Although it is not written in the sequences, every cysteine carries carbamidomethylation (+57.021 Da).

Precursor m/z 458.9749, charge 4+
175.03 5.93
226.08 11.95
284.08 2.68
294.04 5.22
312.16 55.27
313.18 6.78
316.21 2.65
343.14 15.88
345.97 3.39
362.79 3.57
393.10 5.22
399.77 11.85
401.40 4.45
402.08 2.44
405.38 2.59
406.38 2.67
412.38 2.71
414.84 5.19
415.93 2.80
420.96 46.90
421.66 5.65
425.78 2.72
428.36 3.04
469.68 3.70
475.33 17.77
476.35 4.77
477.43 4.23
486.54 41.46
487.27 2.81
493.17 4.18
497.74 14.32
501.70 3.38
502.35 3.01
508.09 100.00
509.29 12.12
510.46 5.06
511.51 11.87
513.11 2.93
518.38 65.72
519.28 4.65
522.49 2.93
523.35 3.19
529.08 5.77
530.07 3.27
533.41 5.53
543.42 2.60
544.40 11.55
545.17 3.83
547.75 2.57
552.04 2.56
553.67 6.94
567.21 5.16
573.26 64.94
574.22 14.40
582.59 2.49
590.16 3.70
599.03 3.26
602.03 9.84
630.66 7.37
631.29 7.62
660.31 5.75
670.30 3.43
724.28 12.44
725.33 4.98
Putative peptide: ARDTEPKPGLHGM[+15.9949]DHR
Match probability: 0.99
Mods: oxidation on M13
Monoisotopic mass: 1831.8748 Da
Backbone bonds with an ion: 8 of 15
Peak labels: {"y1+": 175.03, "y2+": 312.16, "b3+": 343.14, "b7++": 399.77, "y11+++ or b12+++": 420.96, "y13+++": 497.74, "b14+++": 508.09, "y9++": 518.38, "b5+": 573.26, "y4+": 574.22, "b11++": 602.03, "y5+": 631.29, "b6+": 670.30}

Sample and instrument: The study's record names Mus musculus and Rattus norvegicus. Recorded for this sample: material: brain membrane fraction; genotype: NRX3 knockout; treatment: affinity purification with anti-NRX3; method: Orbitrap Elite, CID top10. Protease: trypsin. For these spectra the fragmentation method was CID. Fragments were measured at unit resolution, so match them within 0.5 m/z.